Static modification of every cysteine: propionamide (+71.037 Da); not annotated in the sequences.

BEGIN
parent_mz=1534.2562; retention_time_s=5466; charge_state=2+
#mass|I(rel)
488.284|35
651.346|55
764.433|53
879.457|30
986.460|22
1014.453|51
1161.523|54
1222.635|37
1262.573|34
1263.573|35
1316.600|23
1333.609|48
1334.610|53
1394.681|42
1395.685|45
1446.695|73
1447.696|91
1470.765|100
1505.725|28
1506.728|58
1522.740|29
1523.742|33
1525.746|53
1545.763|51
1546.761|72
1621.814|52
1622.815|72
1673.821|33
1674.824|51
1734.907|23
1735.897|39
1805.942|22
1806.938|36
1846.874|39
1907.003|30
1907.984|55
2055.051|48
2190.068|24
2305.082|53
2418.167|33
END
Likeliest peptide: LEQEFTEHFTAIVQGDTLEDIYNQVK 90%
Elemental formula: C137H207N33O47 | Theoretical neutral mass: 3066.4822 Da | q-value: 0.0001 | Source protein: Disks large homolog 1 (DLG1, Q12959) | Residues: 860-885 | Order not fixed by the main ion series: L1-H8, G15-D16, T17-E19, N23-K26
Fragment matches: 488.284 y_4, 651.346 y_5, 764.433 y_6, 879.457 y_7, 986.460 a_8, 1014.453 b_8, 1161.523 b_9, 1222.635 y_10, 1262.573 b_10, 1263.573 b_10 13C, 1333.609 b_11, 1334.610 b_11 13C, 1394.681 y_12, 1395.685 y_12 13C, 1446.695 b_12, 1447.696 b_12 13C, 1505.725 y_13-NH3, 1522.740 y_13, 1523.742 y_13 13C, 1525.746 p-NH3++, 1545.763 b_13, 1546.761 b_13 13C, 1621.814 y_14, 1622.815 y_14 13C, 1673.821 b_14, 1674.824 b_14 13C, 1734.907 y_15, 1735.897 y_15 13C, 1805.942 y_16, 1806.938 y_16 13C

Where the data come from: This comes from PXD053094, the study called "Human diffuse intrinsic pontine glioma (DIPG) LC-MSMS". This one is from Homo sapiens. Sample details: material: anti-Flag immunoprecipitate from whole-cell lysate; extract: Flag affinity pull-down, SDS-PAGE gel bands. The protease used was trypsin. Instrument and fragmentation method: Q Exactive HF, HCD.